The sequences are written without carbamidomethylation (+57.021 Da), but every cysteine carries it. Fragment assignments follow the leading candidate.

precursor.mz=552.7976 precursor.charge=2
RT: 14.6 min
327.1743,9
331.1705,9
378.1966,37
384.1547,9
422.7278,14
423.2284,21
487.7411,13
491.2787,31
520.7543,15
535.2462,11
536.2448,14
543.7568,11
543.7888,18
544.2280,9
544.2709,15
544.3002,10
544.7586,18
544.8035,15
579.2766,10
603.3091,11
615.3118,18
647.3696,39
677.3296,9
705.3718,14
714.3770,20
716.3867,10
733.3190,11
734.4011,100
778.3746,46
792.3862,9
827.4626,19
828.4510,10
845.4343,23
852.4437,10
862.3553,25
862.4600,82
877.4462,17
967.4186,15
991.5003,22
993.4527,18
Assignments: 378.20 y4 | 491.28 y5 +I | 647.37 y7 +GV | 734.40 y8 +S | 862.46 y9 +Q | 991.50 y10 +E | 716.39 y8-H2O | 845.43 y9-NH3 | 422.73 y9-H2O++ | 487.74 y10-NH3++ | 543.79 precursor-H2O++
Possible sequences: {"LEQSGVISGSK": "secure"}
PTMs: none
Chemical formula: C46H81N13O18
Bonds covered: 6 of 10
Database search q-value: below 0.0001
Measured neutral mass: 1103.581 Da
Order not fixed by the main ion series: G5-V6, S8-K11

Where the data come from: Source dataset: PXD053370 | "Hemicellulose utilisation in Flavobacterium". This one is from Flavobacterium sp. F52. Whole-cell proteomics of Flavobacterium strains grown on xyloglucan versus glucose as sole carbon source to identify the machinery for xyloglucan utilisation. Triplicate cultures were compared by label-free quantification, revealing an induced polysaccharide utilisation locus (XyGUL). Cultures harvested at mid-late growth, lysed by boiling in LDS buffer, single SDS-PAGE gel band excised, reduced/alkylated, trypsin digested; nanoLC-ESI-MS/MS on Orbitrap Fusion, 60 min gradient, 25 cm column; MaxQuant LFQ. Conditions of this sample: material: whole cells; medium: minimal A medium with glucose. Digestion was done with trypsin. Which instrument? Orbitrap Fusion.